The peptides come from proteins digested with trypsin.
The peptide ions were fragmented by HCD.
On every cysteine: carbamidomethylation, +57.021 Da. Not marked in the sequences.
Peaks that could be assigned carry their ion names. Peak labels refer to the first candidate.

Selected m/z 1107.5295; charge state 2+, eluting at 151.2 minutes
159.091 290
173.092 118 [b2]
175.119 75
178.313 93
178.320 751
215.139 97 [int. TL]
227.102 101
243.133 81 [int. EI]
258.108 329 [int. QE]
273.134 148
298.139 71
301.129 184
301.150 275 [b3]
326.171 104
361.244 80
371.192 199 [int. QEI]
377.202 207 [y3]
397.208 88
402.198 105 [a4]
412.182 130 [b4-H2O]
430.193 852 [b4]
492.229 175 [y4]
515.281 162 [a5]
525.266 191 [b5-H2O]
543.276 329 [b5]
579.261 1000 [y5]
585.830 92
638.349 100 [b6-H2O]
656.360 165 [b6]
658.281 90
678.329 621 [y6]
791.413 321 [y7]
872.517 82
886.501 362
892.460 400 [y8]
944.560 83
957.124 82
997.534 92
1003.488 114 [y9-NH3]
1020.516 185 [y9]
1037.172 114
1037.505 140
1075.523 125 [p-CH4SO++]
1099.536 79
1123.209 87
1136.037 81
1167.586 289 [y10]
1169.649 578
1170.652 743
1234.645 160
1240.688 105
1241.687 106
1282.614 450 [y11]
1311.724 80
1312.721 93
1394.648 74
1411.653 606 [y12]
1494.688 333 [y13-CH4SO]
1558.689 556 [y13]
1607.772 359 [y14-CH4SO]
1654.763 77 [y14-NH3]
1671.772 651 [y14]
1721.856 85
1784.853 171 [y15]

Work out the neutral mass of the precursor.
Result 2213.044 Da; calc: (m/z − 1.00728) × 2.

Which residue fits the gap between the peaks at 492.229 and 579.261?
The gap equals 87.032 and corresponds to serine (S), which has a residue mass of 87.032.

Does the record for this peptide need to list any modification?
Yes. Modification entry: oxidation on M7.

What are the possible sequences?
TAQEILM[+15.9949]EDFQTLVSDTEK (confidence 99%)

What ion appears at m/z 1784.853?
The ion y15 gives the peak at m/z 1784.853; it corresponds to the last 15 residues (ILMEDFQTLVSDTEK), charge 1+.

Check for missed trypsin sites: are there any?
Missed sites: 0.

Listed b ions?
b2, b3, b4, b5 and b6.